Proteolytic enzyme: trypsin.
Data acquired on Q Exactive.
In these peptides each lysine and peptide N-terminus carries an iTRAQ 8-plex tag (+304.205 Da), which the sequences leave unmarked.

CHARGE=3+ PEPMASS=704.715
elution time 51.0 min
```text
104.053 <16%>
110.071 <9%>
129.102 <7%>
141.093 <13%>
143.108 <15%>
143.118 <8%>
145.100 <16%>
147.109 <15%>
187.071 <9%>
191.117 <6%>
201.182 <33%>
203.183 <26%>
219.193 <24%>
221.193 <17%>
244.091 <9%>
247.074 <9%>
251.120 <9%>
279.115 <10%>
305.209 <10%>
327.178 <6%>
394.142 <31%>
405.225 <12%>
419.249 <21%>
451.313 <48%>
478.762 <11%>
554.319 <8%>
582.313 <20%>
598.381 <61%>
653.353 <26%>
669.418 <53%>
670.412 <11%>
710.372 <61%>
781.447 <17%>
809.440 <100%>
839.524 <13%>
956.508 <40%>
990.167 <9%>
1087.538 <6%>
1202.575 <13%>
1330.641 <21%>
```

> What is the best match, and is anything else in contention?
NYAGVFMDAGLAFK (near certain)

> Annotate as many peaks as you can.
451.313 = y1; 598.381 = y2; 669.418 = y3; 839.524 = y5; 419.249 = b1; 582.313 = b2; 653.353 = b3; 710.372 = b4; 809.440 = b5; 956.508 = b6; 1087.538 = b7; 1202.575 = b8; 1330.641 = b10; 554.319 = a2; 781.447 = a5; 187.071 = DA internal; 244.091 = DAG internal; 247.074 = MD internal; 251.120 = FM-CO internal; 279.115 = FM internal; 394.142 = FMD internal; 104.053 = Imm-M; 305.209 = intact tag

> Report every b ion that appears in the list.
b1, b2, b3, b4, b5, b6, b7, b8 and b10.